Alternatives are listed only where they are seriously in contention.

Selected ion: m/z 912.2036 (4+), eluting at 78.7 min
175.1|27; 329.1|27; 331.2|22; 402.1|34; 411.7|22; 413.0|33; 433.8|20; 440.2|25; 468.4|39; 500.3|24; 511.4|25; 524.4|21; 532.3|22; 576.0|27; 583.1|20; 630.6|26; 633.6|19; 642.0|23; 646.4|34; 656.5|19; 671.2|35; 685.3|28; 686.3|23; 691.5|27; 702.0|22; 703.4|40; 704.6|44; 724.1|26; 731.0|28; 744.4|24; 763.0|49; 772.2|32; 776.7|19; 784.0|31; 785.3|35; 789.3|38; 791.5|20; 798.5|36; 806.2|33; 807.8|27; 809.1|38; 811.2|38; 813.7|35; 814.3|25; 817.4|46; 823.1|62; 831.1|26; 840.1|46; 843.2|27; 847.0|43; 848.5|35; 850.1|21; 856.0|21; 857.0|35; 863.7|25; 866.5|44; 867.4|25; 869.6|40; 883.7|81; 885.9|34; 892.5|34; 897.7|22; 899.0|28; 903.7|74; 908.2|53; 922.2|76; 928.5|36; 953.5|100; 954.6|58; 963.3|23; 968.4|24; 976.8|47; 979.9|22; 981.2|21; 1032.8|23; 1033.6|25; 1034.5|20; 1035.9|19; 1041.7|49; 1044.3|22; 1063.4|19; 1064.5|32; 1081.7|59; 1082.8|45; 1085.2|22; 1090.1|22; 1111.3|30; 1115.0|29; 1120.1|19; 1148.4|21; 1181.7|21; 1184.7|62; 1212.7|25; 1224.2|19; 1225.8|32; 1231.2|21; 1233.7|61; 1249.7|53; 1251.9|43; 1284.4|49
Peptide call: ETSLKPAAHLTC[Carbamidomethyl]VDATKEEIDGVVQSYWDAGVR, very high, 99%
Modifications: carbamidomethylation on C12
Elemental formula: C158H249N43O54S
Calculated monoisotopic mass: 3644.7781 Da
Precursor mass error: +2.0 ppm
Matched intensity: 25%
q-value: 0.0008
Protein: Methylenetetrahydrofolate reductase (Mchl_1881, B7KV73)
Order not shown by the fragments: E1-P6, L10-T16, K17-E19, I20-V23, W28-D29, G31-V32
Labelled peaks: 175.1 (y1), 331.2 (y3), 402.1 (y4), 433.8 (y7²⁺), 468.4 (b9²⁺), 500.3 (y5-NH3), 656.5 (b6), 703.4 (y6), 798.5 (b8), 823.1 (b23³⁺), 848.5 (b16²⁺), 856.0 (b24³⁺), 866.5 (y7), 867.4 (y7 isotope), 953.5 (y8), 954.6 (y8 isotope), 1041.7 (b19²⁺), 1081.7 (y9), 1082.8 (y9 isotope), 1233.7 (b23²⁺)

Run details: Species sampled: Methylorubrum extorquens PA1. Sample conditions: strain: PA1; material: bacterial cells. Peptides were produced with trypsin as the protease. Precursors were fragmented using HCD; instrument: Orbitrap Fusion. Fragment m/z values are accurate only to about 0.5.